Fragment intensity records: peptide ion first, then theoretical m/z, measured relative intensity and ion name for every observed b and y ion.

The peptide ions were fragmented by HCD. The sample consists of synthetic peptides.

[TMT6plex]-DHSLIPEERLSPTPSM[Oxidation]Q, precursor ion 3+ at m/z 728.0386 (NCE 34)
  [147.076] 649 "y1"
  [241.632] 220 "b2 2+"
  [285.148] 729 "b3 2+"
  [294.112] 549 "y2"
  [341.690] 420 "b4 2+"
  [345.197] 709 "b1"
  [381.144] 140 "y3"
  [398.232] 80 "b5 2+"
  [478.197] 659 "y4"
  [482.256] 410 "b2"
  [511.279] 10 "b7 2+"
  [569.288] 739 "b3"
  [575.801] 20 "b8 2+"
  [579.244] 30 "y5"
  [653.851] 230 "b9 2+"
  [676.297] 50 "y6"
  [682.372] 999 "b4"
  [710.393] 70 "b10 2+"
  [753.909] 240 "b11 2+"
  [795.456] 729 "b5"
  [802.436] 40 "b12 2+"
  [852.960] 470 "b13 2+"
  [901.486] 30 "b14 2+"
  [945.002] 180 "b15 2+"
  [1018.520] 30 "b16 2+"
  [1021.552] 70 "b7"
  [1150.594] 40 "b8"
  [1161.557] 20 "y10"
  [1387.652] 100 "y12"

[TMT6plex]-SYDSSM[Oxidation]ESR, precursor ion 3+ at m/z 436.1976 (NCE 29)
  [175.119] 80 "y1"
  [262.151] 310 "y2"
  [269.618] 60 "y4 2+"
  [313.134] 120 "y5 2+"
  [356.650] 70 "y6 2+"
  [391.194] 370 "y3"
  [480.266] 999 "b2"
  [538.229] 350 "y4"
  [595.292] 569 "b3"
  [625.261] 490 "y5"
  [682.325] 100 "b4"
  [712.293] 180 "y6"
  [827.320] 190 "y7"

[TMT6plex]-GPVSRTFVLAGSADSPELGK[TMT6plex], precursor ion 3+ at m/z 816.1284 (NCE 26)
  [287.192] 20 "b1"
  [376.276] 50 "y1"
  [386.742] 160 "y5 2+"
  [414.250] 10 "b6 2+"
  [430.258] 20 "y6 2+"
  [433.297] 170 "y2"
  [537.319] 40 "b8 2+"
  [546.381] 80 "y3"
  [593.861] 60 "b9 2+"
  [629.379] 100 "b10 2+"
  [657.890] 50 "b11 2+"
  [675.424] 40 "y4"
  [687.377] 20 "y12 2+"
  [701.406] 80 "b12 2+"
  [736.925] 130 "b13 2+"
  [772.477] 280 "y5"
  [794.438] 999 "b14 2+"
  [837.954] 380 "b15 2+"
  [859.509] 370 "y6"
  [951.002] 100 "b17 2+"
  [974.536] 70 "y7"
  [1007.544] 80 "b18 2+"
  [1036.055] 20 "b19 2+"
  [1045.573] 40 "y8"
  [1080.597] 10 "y19 2+"
  [1189.626] 30 "y10"
  [1260.663] 10 "y11"

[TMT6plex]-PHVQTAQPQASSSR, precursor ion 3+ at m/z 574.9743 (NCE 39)
  [175.119] 140 "y1"
  [232.645] 110 "b2 2+"
  [262.151] 30 "y2"
  [282.179] 50 "b3 2+"
  [346.208] 360 "b4 2+"
  [349.183] 40 "y3"
  [366.685] 170 "y7 2+"
  [396.732] 240 "b5 2+"
  [432.250] 100 "b6 2+"
  [436.215] 90 "y4"
  [464.282] 420 "b2"
  [496.280] 80 "b7 2+"
  [507.252] 250 "y5"
  [563.350] 310 "b3"
  [635.311] 140 "y6"
  [691.409] 140 "b4"
  [732.363] 999 "y7"
  [792.457] 80 "b5"
  [860.422] 90 "y8"
  [863.494] 120 "b6"
  [931.459] 60 "y9"
  [991.552] 60 "b7"
  [1032.507] 50 "y10"

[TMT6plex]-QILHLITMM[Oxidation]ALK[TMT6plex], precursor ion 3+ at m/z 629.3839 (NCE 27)
  [354.220] 64 "y4 2+"
  [361.232] 612 "b4 2+"
  [376.276] 451 "y1"
  [417.774] 999 "b5 2+"
  [419.740] 97 "y5 2+"
  [470.264] 97 "y6 2+"
  [474.316] 709 "b6 2+"
  [489.360] 419 "y2"
  [524.839] 548 "b7 2+"
  [526.806] 32 "y7 2+"
  [560.397] 387 "y3"
  [583.348] 32 "y8 2+"
  [584.397] 97 "b3"
  [590.360] 193 "b8 2+"
  [663.877] 516 "b9 2+"
  [699.396] 516 "b10 2+"
  [707.432] 354 "y4"
  [708.419] 97 "y10 2+"
  [721.456] 161 "b4"
  [755.938] 97 "b11 2+"
  [834.540] 32 "b5"
  [838.473] 226 "y5"
  [939.520] 483 "y6"
  [947.624] 129 "b6"
  [1048.672] 32 "b7"
  [1052.604] 97 "y7"

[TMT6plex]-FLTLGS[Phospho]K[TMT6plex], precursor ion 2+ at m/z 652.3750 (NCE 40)
  [376.276] 410 "y1"
  [377.239] 999 "b1"
  [490.323] 619 "b2"
  [591.370] 599 "b3"
  [704.454] 270 "b4"
  [761.476] 130 "b5"

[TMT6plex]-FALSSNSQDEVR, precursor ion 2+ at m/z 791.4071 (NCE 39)
  [175.119] 799 "y1"
  [274.187] 999 "y2"
  [377.239] 799 "b1"
  [403.230] 849 "y3"
  [448.276] 859 "b2"
  [518.257] 90 "y4"
  [561.360] 509 "b3"
  [646.315] 50 "y5"
  [648.392] 300 "b4"
  [733.348] 90 "y6"
  [735.424] 150 "b5"
  [847.390] 70 "y7"
  [849.467] 180 "b6"
  [934.422] 110 "y8"
  [936.499] 90 "b7"
  [1021.454] 270 "y9"
  [1064.557] 40 "b8"
  [1134.539] 180 "y10"
  [1179.584] 190 "b9"
  [1205.576] 300 "y11"
  [1308.627] 110 "b10"
  [1407.695] 80 "b11"

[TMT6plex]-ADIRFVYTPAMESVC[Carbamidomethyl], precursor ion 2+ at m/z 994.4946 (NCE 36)
  [179.048] 769 "y1"
  [278.117] 240 "y2"
  [301.207] 60 "b1"
  [365.149] 50 "y3"
  [416.234] 619 "b2"
  [529.318] 50 "b3"
  [547.813] 50 "b7 2+"
  [598.337] 180 "b8 2+"
  [625.232] 20 "y5"
  [646.864] 80 "b9 2+"
  [682.382] 699 "b10 2+"
  [685.419] 60 "b4"
  [747.902] 509 "b11 2+"
  [793.322] 80 "y7"
  [812.424] 999 "b12 2+"
  [832.488] 20 "b5"
  [855.940] 659 "b13 2+"
  [905.474] 60 "b14 2+"
  [931.556] 50 "b6"
  [1094.620] 80 "b7"
  [1195.667] 110 "b8"
  [1363.757] 60 "b10"
  [1494.798] 40 "b11"
  [1572.755] 50 "y13"

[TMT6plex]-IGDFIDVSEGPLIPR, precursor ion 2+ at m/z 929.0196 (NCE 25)
  [515.303] 999 "b3"
  [652.414] 666 "y6"
  [890.482] 666 "b6"
  [967.557] 666 "y9"
  [1205.625] 333 "b9"
  [1342.737] 666 "y12"

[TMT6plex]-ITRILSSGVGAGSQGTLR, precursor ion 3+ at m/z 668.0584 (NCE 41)
  [175.119] 999 "y1"
  [288.203] 500 "y2"
  [300.705] 390 "b3 2+"
  [343.254] 390 "b1"
  [444.302] 90 "b2"
  [446.272] 220 "y4"
  [457.305] 70 "b6 2+"
  [529.332] 310 "b8 2+"
  [574.331] 100 "y5"
  [578.866] 150 "b9 2+"
  [607.377] 519 "b10 2+"
  [642.896] 340 "b11 2+"
  [661.363] 140 "y6"
  [671.406] 390 "b12 2+"
  [714.922] 200 "b13 2+"
  [718.384] 470 "y7"
  [778.952] 100 "b14 2+"
  [789.421] 230 "y8"
  [807.462] 130 "b15 2+"
  [830.460] 130 "y17 2+"
  [846.443] 799 "y9"
  [914.528] 70 "b17 2+"
  [1002.533] 210 "y11"
  [1057.657] 70 "b8"
  [1089.565] 130 "y12"
  [1176.597] 240 "y13"
  [1289.681] 130 "y14"

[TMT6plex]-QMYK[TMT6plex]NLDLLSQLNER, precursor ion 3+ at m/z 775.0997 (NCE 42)
  [175.119] 629 "y1"
  [304.162] 100 "y2"
  [358.229] 669 "b1"
  [418.204] 120 "y3"
  [489.269] 300 "b2"
  [505.299] 150 "b4 2+"
  [531.289] 110 "y4"
  [562.320] 210 "b5 2+"
  [618.862] 60 "b6 2+"
  [652.333] 140 "b3"
  [659.347] 80 "y5"
  [676.376] 999 "b7 2+"
  [732.918] 270 "b8 2+"
  [746.379] 180 "y6"
  [789.460] 110 "b9 2+"
  [832.976] 50 "b10 2+"
  [836.483] 40 "y12 2+"
  [859.463] 110 "y7"
  [897.005] 30 "b11 2+"
  [972.547] 460 "y8"
  [983.535] 40 "y14 2+"
  [1075.090] 30 "b14 2+"
  [1087.574] 90 "y9"
  [1200.658] 40 "y10"
  [1314.701] 50 "y11"

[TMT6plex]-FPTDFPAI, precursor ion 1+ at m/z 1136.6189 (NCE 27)
  [300.192] 90 "y3"
  [377.239] 340 "b1"
  [447.260] 30 "y4"
  [474.291] 20 "b2"
  [575.339] 50 "b3"
  [690.366] 999 "b4"
  [760.388] 290 "y7"
  [837.434] 649 "b5"
  [934.487] 30 "b6"
  [1005.524] 100 "b7"

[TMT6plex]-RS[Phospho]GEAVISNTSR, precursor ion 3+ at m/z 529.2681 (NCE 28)
  [175.119] 220 "y1"
  [193.639] 50 "b1 2+"
  [262.151] 30 "y2"
  [277.138] 340 "b2 2+"
  [305.649] 30 "b3 2+"
  [363.199] 40 "y3"
  [370.171] 999 "b4 2+"
  [405.689] 749 "b5 2+"
  [455.223] 729 "b6 2+"
  [477.242] 140 "y4"
  [511.765] 300 "b7 2+"
  [564.274] 659 "y5"
  [677.358] 519 "y6"
  [776.426] 260 "y7"
  [847.463] 260 "y8"
  [1033.527] 100 "y10"